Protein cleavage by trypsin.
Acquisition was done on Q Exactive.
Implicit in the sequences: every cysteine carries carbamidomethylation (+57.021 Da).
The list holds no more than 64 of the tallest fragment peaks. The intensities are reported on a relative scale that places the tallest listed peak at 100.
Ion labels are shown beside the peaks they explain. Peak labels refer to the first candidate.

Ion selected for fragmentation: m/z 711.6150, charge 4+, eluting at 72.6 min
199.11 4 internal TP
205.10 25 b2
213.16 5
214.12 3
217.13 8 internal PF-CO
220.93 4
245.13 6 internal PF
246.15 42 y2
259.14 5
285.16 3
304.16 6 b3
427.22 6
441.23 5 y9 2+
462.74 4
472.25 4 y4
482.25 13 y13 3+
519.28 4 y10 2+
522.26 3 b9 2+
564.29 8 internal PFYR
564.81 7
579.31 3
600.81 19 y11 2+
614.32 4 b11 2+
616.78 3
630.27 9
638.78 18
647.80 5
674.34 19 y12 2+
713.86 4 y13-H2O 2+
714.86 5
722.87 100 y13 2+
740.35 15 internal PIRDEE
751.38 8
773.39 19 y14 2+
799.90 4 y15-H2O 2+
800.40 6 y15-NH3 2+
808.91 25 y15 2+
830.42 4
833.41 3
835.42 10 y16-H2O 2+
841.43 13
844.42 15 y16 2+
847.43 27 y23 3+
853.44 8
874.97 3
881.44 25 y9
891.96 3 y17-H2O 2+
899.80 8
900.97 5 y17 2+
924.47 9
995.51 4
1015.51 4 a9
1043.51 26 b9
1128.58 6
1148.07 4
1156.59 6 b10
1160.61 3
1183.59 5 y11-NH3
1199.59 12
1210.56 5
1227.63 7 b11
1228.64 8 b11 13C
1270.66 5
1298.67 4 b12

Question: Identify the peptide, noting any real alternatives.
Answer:
1. FGVPIRDEELAATPFYRPPAGSPEAR (very high)